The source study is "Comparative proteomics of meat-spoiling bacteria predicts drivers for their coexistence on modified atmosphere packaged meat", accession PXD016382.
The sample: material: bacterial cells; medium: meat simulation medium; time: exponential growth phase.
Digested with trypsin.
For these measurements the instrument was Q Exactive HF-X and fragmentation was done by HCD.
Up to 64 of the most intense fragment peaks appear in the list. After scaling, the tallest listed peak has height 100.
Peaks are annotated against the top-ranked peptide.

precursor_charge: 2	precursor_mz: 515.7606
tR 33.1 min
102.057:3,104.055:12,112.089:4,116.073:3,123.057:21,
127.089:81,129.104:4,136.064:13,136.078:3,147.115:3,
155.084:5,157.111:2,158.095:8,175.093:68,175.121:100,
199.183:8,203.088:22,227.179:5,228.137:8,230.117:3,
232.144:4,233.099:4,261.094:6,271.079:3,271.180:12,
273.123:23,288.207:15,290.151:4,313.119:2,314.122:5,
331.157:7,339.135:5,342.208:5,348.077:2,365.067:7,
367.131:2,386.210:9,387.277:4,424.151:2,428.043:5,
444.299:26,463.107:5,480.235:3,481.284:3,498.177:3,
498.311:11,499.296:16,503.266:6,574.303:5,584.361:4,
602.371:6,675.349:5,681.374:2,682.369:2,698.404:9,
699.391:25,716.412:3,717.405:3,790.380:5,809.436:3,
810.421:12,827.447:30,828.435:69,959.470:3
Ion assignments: [(102.057, "Imm-E"), (104.055, "Imm-M"), (112.089, "Imm-R-NH3"), (157.111, "y1-H2O"), (158.095, "y1-NH3"), (175.093, "a2"), (175.121, "y1"), (203.088, "b2"), (228.137, "internal AGV"), (233.099, "internal ME-CO"), (261.094, "internal ME"), (271.180, "y2-NH3"), (288.207, "y2"), (313.119, "internal N[Ammonia-loss]SAG"), (314.122, "b3-H2O"), (387.277, "y3"), (444.299, "y4"), (498.177, "b5-H2O"), (498.311, "y5-NH3"), (584.361, "y6-H2O"), (602.371, "y6"), (681.374, "y7-H2O"), (682.369, "y7-NH3"), (699.391, "y7"), (810.421, "y8-H2O"), (828.435, "y8"), (959.470, "y9")]
Best hit: AMEN[Ammonia-loss]SAGVLR
Probability: 75%
Other candidates: none